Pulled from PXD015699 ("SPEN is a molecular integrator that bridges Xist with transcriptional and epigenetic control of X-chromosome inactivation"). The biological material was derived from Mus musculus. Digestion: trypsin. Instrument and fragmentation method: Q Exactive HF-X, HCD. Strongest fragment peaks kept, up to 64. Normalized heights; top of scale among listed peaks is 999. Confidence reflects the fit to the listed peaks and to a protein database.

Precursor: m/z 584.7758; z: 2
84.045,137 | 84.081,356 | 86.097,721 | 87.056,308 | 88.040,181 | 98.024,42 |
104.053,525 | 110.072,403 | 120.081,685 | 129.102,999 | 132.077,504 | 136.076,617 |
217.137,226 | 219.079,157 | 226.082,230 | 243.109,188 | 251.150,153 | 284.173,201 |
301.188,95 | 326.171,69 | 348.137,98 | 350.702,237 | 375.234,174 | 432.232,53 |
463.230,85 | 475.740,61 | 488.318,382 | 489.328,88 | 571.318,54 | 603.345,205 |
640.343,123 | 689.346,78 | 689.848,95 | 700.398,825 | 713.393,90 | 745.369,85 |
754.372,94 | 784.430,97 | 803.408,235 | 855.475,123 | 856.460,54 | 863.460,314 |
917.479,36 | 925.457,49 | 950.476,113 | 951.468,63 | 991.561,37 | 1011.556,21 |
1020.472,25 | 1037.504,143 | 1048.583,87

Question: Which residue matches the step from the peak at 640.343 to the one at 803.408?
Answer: That is a gap of 163.065, so it matches tyrosine (Y) (residue mass 163.063).

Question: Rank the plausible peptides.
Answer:
* MSFYNELHK (confident, 99%)

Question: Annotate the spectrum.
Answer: [(129.102, "y1-H2O"), (86.097, "immonium L/I"), (120.081, "immonium F"), (136.076, "immonium Y"), (104.053, "immonium M"), (110.072, "immonium H"), (84.081, "immonium K-NH3"), (87.056, "immonium N"), (803.408, "y6"), (284.173, "y2"), (219.079, "b2"), (1037.504, "y8"), (84.045, "immonium E-H2O"), (640.343, "y5"), (950.476, "y7"), (348.137, "b3-H2O"), (475.740, "y7++"), (1020.472, "y8-NH3")]
Probable co-eluting peptide: NQEDNTGKYPDIISR, charge 3, m/z 583.95; its peaks: b2 243.109, y3 375.234, y4 488.318, y5 603.345, y6 700.398, y7 863.460, y8 991.561, y9 1048.583